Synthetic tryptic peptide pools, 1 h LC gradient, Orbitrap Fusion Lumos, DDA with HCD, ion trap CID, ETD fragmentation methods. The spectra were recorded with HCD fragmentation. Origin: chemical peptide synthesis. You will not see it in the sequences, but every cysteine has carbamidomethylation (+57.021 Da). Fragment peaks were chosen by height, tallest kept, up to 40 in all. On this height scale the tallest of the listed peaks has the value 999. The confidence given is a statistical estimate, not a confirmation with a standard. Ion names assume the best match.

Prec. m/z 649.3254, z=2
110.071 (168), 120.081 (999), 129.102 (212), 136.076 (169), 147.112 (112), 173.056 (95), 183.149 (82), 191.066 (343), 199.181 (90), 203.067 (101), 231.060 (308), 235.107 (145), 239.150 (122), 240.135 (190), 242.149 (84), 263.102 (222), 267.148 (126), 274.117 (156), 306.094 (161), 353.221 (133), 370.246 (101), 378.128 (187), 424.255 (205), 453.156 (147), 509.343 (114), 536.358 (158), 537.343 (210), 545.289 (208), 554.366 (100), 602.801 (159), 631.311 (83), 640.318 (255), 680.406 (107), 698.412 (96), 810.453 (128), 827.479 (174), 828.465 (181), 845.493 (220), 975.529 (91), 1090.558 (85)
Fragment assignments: imm F 120.081; y2 191.066; int DD 231.060; p-H2O++ 640.318; int FD 263.102; b8 845.493; b5-NH3 537.343; b10-H2O++ 545.289; b4-NH3 424.255; b2-NH3 240.135; int FDD 378.128; b8-NH3 828.465; b8-H2O 827.479; y3 306.094; b11-H2O++ 602.801; b5-H2O 536.358; y4 453.156; int SF 235.107; b3-NH3 353.221; b2-H2O 239.150; b7-H2O 680.406; int DD-CO 203.067; b3 370.246; b5 554.366; b7 698.412; y2-H2O 173.056; b9-NH3 975.529; b10-NH3 1090.558; int ALG 242.149
Likeliest peptide: QKLALGSFFDDG
Estimated probability: 99%
Chemical formula: C59H88N14O19
Theoretical neutral mass: 1296.6350 Da
Precursor error: +0.9 ppm
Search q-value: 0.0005
Neutral mass: 1296.636 Da
Cleavage: one end was not made by the enzyme